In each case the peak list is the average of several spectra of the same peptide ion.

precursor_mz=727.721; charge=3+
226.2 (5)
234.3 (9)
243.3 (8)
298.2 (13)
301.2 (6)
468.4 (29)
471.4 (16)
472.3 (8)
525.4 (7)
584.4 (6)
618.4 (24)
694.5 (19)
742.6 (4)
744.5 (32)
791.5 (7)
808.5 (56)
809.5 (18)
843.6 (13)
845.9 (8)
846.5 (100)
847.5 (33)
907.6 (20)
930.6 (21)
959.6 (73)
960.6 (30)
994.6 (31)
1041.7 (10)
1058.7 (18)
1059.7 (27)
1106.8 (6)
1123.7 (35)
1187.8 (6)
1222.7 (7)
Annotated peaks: 234.3 y2, 468.4 y4, 694.5 y6, 808.5 y7, 907.6 y8, 994.6 y9, 1123.7 y10, 1222.7 y11, 243.3 b2, 471.4 b4, 618.4 b5, 846.5 b7, 959.6 b8, 1058.7 b9, 1187.8 b10, 744.5 b13²⁺, 791.5 y7-NH3, 1106.8 y10-NH3, 226.2 b2-NH3, 809.5 y7 isotope, 847.5 b7 isotope, 960.6 b8 isotope
Likeliest peptide: KNEVFLDIVESVNLLM(+15.99)SSK
Est. probability: 0.99
Modifications: oxidation on M16; Formula: C96H161N23O32S; Intensity explained: 83%; Cleavages seen: 12 of 18; Residues whose order the peaks leave open: K1-N2, E3-V4, L6-D7, M16-S17, S18-K19

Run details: Species sampled: Zea mays. Fragmentation: HCD. Fragment masses are of low resolution, good to about 0.5 m/z.